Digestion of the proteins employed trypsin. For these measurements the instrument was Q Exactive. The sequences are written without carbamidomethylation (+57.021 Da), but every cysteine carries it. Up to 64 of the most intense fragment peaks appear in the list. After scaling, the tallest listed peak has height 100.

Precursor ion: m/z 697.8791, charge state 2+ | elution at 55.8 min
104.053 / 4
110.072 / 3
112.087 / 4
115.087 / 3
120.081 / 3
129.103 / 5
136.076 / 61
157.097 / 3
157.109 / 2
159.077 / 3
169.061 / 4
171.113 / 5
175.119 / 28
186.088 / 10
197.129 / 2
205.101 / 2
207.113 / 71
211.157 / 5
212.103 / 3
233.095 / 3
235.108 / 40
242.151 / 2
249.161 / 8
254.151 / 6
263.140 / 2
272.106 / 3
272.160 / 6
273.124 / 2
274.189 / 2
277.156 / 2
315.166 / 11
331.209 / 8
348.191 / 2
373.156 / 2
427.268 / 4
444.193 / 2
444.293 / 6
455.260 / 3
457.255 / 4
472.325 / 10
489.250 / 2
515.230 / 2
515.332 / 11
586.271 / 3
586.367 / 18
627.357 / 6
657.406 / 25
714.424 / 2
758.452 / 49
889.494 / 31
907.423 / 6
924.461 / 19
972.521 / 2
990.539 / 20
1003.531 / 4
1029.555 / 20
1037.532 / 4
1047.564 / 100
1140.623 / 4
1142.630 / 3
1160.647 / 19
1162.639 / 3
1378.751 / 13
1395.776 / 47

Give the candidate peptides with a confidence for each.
{"AYIGTMTAAALGVR": "99%"}

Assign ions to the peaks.
104.053 immonium M, 112.087 immonium R-NH3, 129.103 int GV-CO, 136.076 immonium Y, 157.097 int GV, 157.109 y1-H2O, 159.077 int GT, 171.113 int IG, 175.119 y1, 205.101 int TM-CO, 207.113 a2, 233.095 int TM, 235.108 b2, 242.151 int ALG, 249.161 int YI-CO, 254.151 int IGT-H2O, 272.160 int IGT, 274.189 y2, 277.156 int YI, 315.166 int TAAA, 331.209 y3, 348.191 b3, 427.268 y4-NH3, 444.293 y4, 515.332 y5, 586.367 y6, 657.406 y7, 758.452 y8, 889.494 y9, 990.539 y10, 1029.555 y11-H2O, 1047.564 y11, 1142.630 y12-H2O, 1160.647 y12